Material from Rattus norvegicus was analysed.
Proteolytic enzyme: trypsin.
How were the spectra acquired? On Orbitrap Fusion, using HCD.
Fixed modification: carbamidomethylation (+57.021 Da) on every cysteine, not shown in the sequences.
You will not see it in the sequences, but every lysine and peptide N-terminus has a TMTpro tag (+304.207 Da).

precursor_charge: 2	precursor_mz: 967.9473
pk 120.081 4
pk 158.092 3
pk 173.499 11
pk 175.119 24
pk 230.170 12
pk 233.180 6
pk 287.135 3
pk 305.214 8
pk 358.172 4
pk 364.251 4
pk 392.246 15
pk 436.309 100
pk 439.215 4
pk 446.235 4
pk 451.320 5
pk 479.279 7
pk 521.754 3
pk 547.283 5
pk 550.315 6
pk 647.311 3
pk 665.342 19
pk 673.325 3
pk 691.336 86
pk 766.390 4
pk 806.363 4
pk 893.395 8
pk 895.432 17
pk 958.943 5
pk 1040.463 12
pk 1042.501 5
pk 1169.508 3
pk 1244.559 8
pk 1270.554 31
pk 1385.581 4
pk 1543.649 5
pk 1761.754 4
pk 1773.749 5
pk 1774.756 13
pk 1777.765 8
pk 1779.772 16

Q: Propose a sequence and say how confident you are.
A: SSADTEFSDGSTAAER
Confidence: 99%

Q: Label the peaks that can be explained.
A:
  120.081 F immonium
  158.092 y1-NH3
  175.119 y1
  287.135 y2-NH3
  305.214 tag ion
  358.172 y3-NH3
  364.251 a1
  392.246 b1
  446.235 y4
  479.279 b2
  547.283 y5
  550.315 b3
  665.342 b4
  673.325 y7-H2O
  691.336 y7
  766.390 b5
  806.363 y8
  893.395 y9
  895.432 b6
  958.943 precursor-H2O++
  1040.463 y10
  1042.501 b7
  1169.508 y11
  1244.559 b9
  1270.554 y12
  1385.581 y13
  1543.649 y15

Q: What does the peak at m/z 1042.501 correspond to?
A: The signal at m/z 1042.501 is annotated b7: the first 7 residues (SSADTEF), charge 1+.